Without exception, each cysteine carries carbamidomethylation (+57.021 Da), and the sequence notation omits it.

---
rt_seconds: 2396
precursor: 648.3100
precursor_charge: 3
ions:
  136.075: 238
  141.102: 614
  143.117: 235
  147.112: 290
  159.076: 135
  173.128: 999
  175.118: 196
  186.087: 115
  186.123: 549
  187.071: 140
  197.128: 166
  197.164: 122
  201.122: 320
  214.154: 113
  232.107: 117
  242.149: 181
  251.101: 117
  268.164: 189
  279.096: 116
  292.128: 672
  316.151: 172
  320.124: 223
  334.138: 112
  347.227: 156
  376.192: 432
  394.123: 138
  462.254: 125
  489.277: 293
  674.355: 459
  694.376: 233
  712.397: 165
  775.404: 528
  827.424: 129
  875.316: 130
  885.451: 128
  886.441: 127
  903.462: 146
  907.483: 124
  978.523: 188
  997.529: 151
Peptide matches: {"TVDAFDYDLQTGQISNR": "99%"}
Mass error: +0.7 ppm | Intensity explained: 53% | Cleavages seen: 8 of 16 | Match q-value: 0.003 | Precursor neutral mass: 1941.908 Da
Peak identities: 175.118 is y1; 376.192 is y3; 489.277 is y4; 674.355 is y6; 775.404 is y7; 903.462 is y8; 201.122 is b2; 316.151 is b3; 885.451 is y8-H2O; 886.441 is y8-NH3; 173.128 is a2; 159.076 is int(TG); 186.087 is int(GQ); 187.071 is int(DA); 214.154 is int(LQ-CO); 242.149 is int(LQ); 251.101 is int(DY-CO); 279.096 is int(DY); 334.138 is int(DAF); 394.123 is int(DYD); 136.075 is immonium Y

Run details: Experimental condition: genotype: wild type. Cleaved with trypsin. Acquired with HCD fragmentation.